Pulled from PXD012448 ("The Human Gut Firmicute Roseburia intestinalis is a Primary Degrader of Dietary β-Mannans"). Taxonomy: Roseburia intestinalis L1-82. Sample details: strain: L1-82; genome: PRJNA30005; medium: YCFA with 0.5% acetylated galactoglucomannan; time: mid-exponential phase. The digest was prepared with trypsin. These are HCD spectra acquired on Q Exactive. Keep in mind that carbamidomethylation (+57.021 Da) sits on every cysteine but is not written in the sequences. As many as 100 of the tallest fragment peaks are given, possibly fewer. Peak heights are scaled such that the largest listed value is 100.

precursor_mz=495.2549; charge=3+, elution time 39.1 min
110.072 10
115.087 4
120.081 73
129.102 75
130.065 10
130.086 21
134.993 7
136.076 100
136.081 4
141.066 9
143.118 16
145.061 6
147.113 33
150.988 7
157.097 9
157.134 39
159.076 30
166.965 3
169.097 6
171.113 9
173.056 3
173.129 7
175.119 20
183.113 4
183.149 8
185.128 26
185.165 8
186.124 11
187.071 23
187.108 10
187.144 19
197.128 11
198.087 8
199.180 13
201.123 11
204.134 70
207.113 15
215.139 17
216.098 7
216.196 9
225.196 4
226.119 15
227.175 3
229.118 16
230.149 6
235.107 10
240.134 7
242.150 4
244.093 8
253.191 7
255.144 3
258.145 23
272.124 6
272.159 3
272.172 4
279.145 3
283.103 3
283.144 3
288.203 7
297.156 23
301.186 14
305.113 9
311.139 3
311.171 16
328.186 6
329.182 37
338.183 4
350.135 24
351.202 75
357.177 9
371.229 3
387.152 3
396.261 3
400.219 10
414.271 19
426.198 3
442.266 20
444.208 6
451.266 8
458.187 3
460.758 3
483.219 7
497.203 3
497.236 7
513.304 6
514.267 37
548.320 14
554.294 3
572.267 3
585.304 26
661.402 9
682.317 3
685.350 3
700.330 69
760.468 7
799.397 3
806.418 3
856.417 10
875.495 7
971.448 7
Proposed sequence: IASGIADGVDAYFGK
Certainty: almost certain
Formula: C67H102N16O22
Precursor mass error: +5.0 ppm
Matched intensity: 73%
Bonds covered: 13 of 14
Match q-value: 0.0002
Precursor neutral mass: 1482.743 Da
Interpreted peaks:
m/z 120.08: immonium F
m/z 129.10: y1-H2O
m/z 130.09: y1-NH3
m/z 136.08: immonium Y
m/z 141.07: internal-AS-H2O
m/z 143.12: internal-GI-CO
m/z 145.06: internal-SG
m/z 147.11: y1
m/z 157.10: internal-GV
m/z 157.13: a2
m/z 159.08: internal-AS
m/z 171.11: internal-GI
m/z 173.06: internal-DG
m/z 185.13: b2
m/z 186.12: y2-H2O
m/z 187.07: internal-AD
m/z 187.11: y2-NH3
m/z 198.09: internal-ASG-H2O
m/z 204.13: y2
m/z 207.11: internal-AY-CO
m/z 216.10: internal-ASG
m/z 235.11: internal-AY
m/z 240.13: internal-SGI-H2O
m/z 242.15: internal-GIA
m/z 244.09: internal-ADG
m/z 258.15: internal-SGI
m/z 272.12: internal-DGV
m/z 272.16: b3
m/z 283.14: internal-YF-CO
m/z 301.19: a4
m/z 311.14: internal-YF
m/z 311.17: b4-H2O
m/z 329.18: b4
m/z 350.14: internal-DAY
m/z 351.20: y3
m/z 357.18: internal-GIAD
m/z 387.15: internal-DGVD
m/z 414.27: a5
m/z 442.27: b5
m/z 497.20: internal-DAYF
m/z 497.24: y4-NH3
m/z 513.30: b6
m/z 514.27: y4
m/z 585.30: y5
m/z 682.32: y6-H2O
m/z 685.35: b8
m/z 700.33: y6
m/z 799.40: y7
m/z 856.42: y8
m/z 971.45: y9